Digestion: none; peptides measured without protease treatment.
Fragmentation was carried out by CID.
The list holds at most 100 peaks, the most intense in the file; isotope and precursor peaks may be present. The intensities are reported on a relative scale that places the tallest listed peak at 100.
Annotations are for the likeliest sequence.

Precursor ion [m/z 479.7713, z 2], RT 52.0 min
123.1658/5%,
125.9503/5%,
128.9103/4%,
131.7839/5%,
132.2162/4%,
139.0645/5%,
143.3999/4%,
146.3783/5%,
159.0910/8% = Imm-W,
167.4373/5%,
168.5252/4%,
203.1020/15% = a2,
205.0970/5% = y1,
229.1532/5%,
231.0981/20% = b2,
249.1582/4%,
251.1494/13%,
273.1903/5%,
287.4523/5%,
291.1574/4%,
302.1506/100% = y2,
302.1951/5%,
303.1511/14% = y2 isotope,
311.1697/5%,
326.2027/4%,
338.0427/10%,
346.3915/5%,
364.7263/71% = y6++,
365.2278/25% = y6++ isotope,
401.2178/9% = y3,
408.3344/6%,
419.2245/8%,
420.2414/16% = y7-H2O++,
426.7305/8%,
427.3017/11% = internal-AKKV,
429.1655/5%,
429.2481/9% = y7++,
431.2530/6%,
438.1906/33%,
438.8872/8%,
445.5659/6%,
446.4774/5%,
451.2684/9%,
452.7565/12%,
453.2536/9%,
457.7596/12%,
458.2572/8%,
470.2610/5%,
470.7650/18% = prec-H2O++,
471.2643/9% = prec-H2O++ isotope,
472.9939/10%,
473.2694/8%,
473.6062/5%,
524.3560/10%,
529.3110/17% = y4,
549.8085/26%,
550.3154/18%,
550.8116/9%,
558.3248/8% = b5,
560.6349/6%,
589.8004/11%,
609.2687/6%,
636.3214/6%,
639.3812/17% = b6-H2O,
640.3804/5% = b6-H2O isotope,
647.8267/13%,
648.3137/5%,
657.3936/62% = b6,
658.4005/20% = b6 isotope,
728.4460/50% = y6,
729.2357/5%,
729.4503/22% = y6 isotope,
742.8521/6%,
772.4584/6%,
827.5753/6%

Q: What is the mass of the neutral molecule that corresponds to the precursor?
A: Using (m/z − 1.00728) × 2, the mass is 957.528 Da.

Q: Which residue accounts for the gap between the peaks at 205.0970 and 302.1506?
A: Taking the difference yields 97.0536, in agreement with proline (P), residue mass 97.0528.

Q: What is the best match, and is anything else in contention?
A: TEAKKVPW (99%)